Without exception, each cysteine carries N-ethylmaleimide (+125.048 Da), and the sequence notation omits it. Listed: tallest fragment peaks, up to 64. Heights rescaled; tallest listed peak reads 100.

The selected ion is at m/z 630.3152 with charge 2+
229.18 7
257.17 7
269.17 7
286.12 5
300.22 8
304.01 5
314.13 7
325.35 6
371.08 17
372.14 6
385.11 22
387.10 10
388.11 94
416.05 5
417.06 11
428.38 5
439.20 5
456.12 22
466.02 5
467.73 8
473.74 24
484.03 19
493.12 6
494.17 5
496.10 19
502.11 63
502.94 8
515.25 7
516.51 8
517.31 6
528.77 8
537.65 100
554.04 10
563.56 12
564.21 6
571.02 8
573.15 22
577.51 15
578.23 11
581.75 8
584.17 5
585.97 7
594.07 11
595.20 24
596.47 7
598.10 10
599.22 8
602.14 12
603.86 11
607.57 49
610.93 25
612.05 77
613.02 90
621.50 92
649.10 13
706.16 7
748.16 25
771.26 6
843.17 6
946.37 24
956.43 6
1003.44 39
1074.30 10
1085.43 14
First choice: NAAGPTHGHLER
Reliability: firm, 99%
PTMs: none
Molecular formula: C52H82N20O17
Intensity explained: 42%
Termini: one end was not made by the enzyme
Order taken from the database: P5-T6
Fragment matches:
m/z 229.18: a3
m/z 257.17: b3
m/z 304.01: y2
m/z 314.13: b4
m/z 417.06: y3
m/z 473.74: y8^2
m/z 502.11: y9^2
m/z 537.65: y10^2
m/z 554.04: y4
m/z 573.15: y11^2
m/z 594.07: y5-NH3
m/z 621.50: prec-H2O^2
m/z 649.10: b7
m/z 706.16: b8
m/z 748.16: y6
m/z 843.17: b9
m/z 946.37: y8
m/z 956.43: b10
m/z 1003.44: y9
m/z 1074.30: y10
m/z 1085.43: b11

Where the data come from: enzyme=trypsin. Which instrument and fragmentation? Orbitrap Fusion Lumos and CID. Fragment tolerance: 0.5 m/z.